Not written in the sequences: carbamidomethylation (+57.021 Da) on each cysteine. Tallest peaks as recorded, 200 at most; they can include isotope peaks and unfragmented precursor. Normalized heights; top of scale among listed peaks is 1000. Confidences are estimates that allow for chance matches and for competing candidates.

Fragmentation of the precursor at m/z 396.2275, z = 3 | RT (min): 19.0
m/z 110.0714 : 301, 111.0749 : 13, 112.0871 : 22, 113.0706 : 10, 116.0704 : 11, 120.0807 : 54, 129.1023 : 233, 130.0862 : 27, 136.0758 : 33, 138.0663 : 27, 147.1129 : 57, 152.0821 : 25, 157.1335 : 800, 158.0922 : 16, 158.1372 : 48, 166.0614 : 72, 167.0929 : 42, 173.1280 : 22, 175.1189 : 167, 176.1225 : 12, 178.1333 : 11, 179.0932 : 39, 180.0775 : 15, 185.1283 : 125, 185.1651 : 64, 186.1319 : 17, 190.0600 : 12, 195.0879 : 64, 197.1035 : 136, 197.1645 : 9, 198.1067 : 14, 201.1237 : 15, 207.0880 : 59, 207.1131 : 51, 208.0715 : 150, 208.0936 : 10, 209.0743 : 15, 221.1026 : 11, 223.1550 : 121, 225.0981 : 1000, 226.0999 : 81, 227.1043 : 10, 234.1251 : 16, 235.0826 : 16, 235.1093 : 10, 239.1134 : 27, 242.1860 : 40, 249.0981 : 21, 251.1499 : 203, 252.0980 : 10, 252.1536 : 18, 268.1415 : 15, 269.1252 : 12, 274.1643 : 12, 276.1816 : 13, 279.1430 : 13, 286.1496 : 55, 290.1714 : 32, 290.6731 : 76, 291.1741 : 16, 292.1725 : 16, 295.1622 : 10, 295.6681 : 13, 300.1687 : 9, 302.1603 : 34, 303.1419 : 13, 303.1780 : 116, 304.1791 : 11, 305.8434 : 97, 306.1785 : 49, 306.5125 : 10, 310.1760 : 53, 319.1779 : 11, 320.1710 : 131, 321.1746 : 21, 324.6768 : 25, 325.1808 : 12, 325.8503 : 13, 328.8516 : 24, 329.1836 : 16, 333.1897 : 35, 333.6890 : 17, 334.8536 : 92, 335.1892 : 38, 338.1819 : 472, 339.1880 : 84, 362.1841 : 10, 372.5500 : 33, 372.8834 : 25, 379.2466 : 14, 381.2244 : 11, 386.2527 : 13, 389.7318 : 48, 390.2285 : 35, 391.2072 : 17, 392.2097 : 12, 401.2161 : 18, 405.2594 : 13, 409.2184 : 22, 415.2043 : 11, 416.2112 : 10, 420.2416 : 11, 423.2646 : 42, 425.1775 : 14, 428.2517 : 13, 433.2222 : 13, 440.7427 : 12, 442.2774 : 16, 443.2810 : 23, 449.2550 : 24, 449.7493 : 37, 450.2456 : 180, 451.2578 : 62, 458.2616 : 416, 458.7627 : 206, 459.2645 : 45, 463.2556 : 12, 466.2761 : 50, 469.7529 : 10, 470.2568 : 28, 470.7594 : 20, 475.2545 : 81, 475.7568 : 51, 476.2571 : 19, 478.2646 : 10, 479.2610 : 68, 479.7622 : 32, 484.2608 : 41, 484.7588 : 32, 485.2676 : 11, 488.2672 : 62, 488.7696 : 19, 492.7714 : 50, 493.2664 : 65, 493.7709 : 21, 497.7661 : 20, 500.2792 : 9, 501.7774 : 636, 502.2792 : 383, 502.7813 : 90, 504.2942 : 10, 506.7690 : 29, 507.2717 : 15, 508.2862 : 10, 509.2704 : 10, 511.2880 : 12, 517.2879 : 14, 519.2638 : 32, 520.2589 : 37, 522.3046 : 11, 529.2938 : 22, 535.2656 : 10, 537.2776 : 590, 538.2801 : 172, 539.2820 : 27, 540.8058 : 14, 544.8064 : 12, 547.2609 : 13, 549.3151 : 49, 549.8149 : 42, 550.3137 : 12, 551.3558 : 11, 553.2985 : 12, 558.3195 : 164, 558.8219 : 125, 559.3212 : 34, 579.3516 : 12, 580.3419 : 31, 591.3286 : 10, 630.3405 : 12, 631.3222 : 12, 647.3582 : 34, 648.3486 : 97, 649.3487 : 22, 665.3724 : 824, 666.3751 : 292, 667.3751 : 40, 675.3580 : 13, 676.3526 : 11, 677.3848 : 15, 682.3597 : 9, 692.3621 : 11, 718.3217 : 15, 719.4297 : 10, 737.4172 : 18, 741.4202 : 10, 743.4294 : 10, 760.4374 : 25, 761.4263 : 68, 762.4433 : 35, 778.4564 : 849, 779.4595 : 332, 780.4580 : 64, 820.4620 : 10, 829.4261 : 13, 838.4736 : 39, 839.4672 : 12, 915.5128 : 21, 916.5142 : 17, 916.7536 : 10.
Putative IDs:
* ALSHLKSFQR (confident, 99%)
Modified residues: none | Chemical formula: C53H87N17O14 | Monoisotopic mass: 1185.6618 Da | Precursor mass error: -1.0 ppm | Share of listed intensity explained: 80% | Measured neutral mass: 1185.661 Da
Interpreted peaks: imm. H at 110.0714, imm. H isotope at 111.0749, imm. R-NH3 at 112.0871, imm. F at 120.0807, a2+ at 157.1335, y1-NH3+ at 158.0922, a2+ isotope at 158.1372, int LS-CO at 173.1280, y1+ at 175.1189, y1+ isotope at 176.1225, b2+ at 185.1283, b2+ isotope at 186.1319, int SH-CO at 197.1035, int SH-CO isotope at 198.1067, int LS at 201.1237, int SH-H2O at 207.0880, int SF-CO at 207.1131, int SH-H2O isotope at 208.0936, int HL-CO at 223.1550, int SH at 225.0981, int SH isotope at 226.0999, int SH 2nd isotope at 227.1043, int SF at 235.1093, int LK at 242.1860, int HL at 251.1499, int HL isotope at 252.1536, y2-NH3+ at 286.1496, y2+ at 303.1780, y2+ isotope at 304.1791, y7+++ at 305.8434, y7+++ isotope at 306.1785, y7+++ 2nd isotope at 306.5125, int LSH-H2O at 320.1710, int LSH-H2O isotope at 321.1746, y5-NH3++ at 324.6768, y5-NH3++ isotope at 325.1808, y5++ at 333.1897, y5++ isotope at 333.6890, y8+++ at 334.8536, y8+++ isotope at 335.1892, int LSH at 338.1819, int LSH isotope at 339.1880, y9+++ at 372.5500, y9+++ isotope at 372.8834, int HLK at 379.2466, a4+ at 381.2244, y6++ at 389.7318, prec-H2O+++ at 390.2285, b4-H2O+ at 391.2072, b4+ at 409.2184, y3-NH3+ at 433.2222, y7-H2O++ at 449.2550, y7-NH3++ at 449.7493, y3+ at 450.2456, y7++ at 458.2616, y7++ isotope at 458.7627, y7++ 2nd isotope at 459.2645, int SHLK at 466.2761, y8-H2O++ at 492.7714, y8-NH3++ at 493.2664, y8-NH3++ isotope at 493.7709, y8++ at 501.7774, y8++ isotope at 502.2792, y8++ 2nd isotope at 502.7813, b5-H2O+ at 504.2942, y4-H2O+ at 519.2638, b5+ at 522.3046, y4+ at 537.2776, y4+ isotope at 538.2801, y4+ 2nd isotope at 539.2820, y9-H2O++ at 549.3151, y9-H2O++ isotope at 549.8149, y9-H2O++ 2nd isotope at 550.3137, y9++ at 558.3195, y9++ isotope at 558.8219, y9++ 2nd isotope at 559.3212, y5-H2O+ at 647.3582, y5-NH3+ at 648.3486, y5-NH3+ isotope at 649.3487, y5+ at 665.3724, y5+ isotope at 666.3751, y5+ 2nd isotope at 667.3751, y6-NH3+ at 761.4263, y6+ at 778.4564, y6+ isotope at 779.4595, y6+ 2nd isotope at 780.4580, y7+ at 915.5128, y7+ isotope at 916.5142

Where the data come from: Sample details: run type: standard. The data were collected using HCD fragmentation. The peptides are synthetic standards.